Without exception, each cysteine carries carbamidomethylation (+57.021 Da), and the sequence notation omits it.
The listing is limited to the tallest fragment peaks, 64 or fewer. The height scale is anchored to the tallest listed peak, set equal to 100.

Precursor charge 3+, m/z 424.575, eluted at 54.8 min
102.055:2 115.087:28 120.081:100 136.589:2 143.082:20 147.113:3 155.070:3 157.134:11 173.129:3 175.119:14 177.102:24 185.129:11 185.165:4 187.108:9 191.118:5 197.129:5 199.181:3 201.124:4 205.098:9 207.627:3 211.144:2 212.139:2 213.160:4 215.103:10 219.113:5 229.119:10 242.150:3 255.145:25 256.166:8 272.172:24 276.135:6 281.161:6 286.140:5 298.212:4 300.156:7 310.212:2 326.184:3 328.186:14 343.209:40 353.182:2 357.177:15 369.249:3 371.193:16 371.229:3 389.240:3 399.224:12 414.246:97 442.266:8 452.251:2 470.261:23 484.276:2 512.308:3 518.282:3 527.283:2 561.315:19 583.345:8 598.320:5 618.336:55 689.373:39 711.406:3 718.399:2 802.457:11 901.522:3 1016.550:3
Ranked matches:
1) AAIDVLAGFAAPR (0.99)
Backbone bonds with an ion: 11 of 12; Residues whose order the peaks leave open: none
What each peak is: y(1) = 175.119, y(2) = 272.172, y(2) 2+ = 136.589, y(3) = 343.209, y(4) = 414.246, y(4) 2+ = 207.627, y(5) = 561.315, y(5) 2+ = 281.161, y(6) = 618.336, y(7) = 689.373, y(8) = 802.457, y(9) = 901.522, y(10) = 1016.550, b(2) = 143.082, b(3) = 256.166, b(4) = 371.193, b(5) = 470.261, b(6) = 583.345, b(8) = 711.406, y(2)-NH3 = 255.145, y(3)-NH3 = 326.184, b(4)-H2O = 353.182, b(5)-H2O = 452.251, a(2) = 115.087, a(5) = 442.266, int AI-CO = 157.134, int GF-CO = 177.102, int AI = 185.129, int VL-CO = 185.165, int DV-CO = 187.108, int FA-CO = 191.118, int ID-CO = 201.124, int GF = 205.098, int VL = 213.160, int DV = 215.103, int FA = 219.113, int ID = 229.119, int LAG = 242.150, int AGF = 276.135, int AID = 300.156, int IDV = 328.186, int AIDV = 399.224, imm F = 120.081

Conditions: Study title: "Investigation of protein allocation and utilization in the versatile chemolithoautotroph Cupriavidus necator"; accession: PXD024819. The sample was sourced from Cupriavidus necator H16. Recorded for this sample: strain: H16 (DSM 428); genome: GCA_000009285.2; material: whole cells; setting: chemostat steady state; medium: minimal medium, ammonium limitation (fructose carbon source); dilution rate: 0.25 per hour. Digest: trypsin. Fragmentation was carried out by HCD, with Q Exactive HF as the instrument.